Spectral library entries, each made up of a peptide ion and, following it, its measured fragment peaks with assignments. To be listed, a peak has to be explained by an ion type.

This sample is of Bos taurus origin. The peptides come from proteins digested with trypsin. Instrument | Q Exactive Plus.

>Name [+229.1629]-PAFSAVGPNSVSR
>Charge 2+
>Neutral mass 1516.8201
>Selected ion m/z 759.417
m/z (Th) & INTENSITY & label \\
112.087 & 5 & R-NH3 immonium \\
120.081 & 7 & F immonium \\
158.092 & 3 & y1-NH3 \\
175.119 & 13 & y1 \\
230.170 & 100 & tag ion \\
245.125 & 3 & y2-NH3 \\
370.266 & 8 & a2 \\
398.260 & 6 & b2 \\
517.330 & 3 & a3 \\
545.332 & 6 & b3 \\
632.361 & 6 & b4 \\
659.349 & 3 & y6 \\
675.404 & 2 & a5 \\
699.344 & 3 & y7-NH3 \\
703.394 & 13 & b5 \\
716.374 & 7 & y7 \\
750.414 & 4 & parent-H2O++ \\
750.909 & 4 & parent-NH3++ \\
802.467 & 9 & b6 \\
815.432 & 2 & y8 \\
859.488 & 6 & b7 \\
886.472 & 3 & y9 \\
973.511 & 6 & y10 \\
1120.577 & 6 & y11 \\
1191.616 & 4 & y12 \\
Estimated probability: 99%

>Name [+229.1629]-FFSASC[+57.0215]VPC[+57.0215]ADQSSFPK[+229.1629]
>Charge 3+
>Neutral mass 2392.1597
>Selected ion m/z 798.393
m/z (Th) & INTENSITY & label \\
101.071 & 5 & Q immonium \\
120.081 & 22 & F immonium \\
133.043 & 13 & C(cam) immonium \\
230.170 & 84 & tag ion \\
329.127 & 11 & internal PC[+57.0215]A \\
347.101 & 6 & internal C[+57.0215]AD \\
376.275 & 32 & y1 \\
377.238 & 11 & b1 \\
444.153 & 21 & internal PC[+57.0215]AD \\
473.328 & 100 & y2 \\
524.305 & 10 & b2 \\
572.214 & 5 & internal PC[+57.0215]ADQ \\
593.332 & 6 & b3-H2O \\
611.337 & 13 & b3 \\
620.398 & 13 & y3 \\
654.380 & 4 & a4 \\
682.374 & 14 & b4 \\
707.430 & 15 & y4 \\
751.393 & 9 & b5-H2O \\
769.402 & 10 & b5 \\
794.456 & 15 & y5 \\
901.443 & 18 & a6 \\
905.484 & 7 & y6-NH3 \\
911.429 & 7 & b6-H2O \\
922.521 & 4 & y6 \\
929.435 & 34 & b6 \\
1000.515 & 8 & a7 \\
1028.510 & 29 & b7 \\
1037.541 & 4 & y7 \\
1365.663 & 5 & y10 \\
Estimated probability: 99%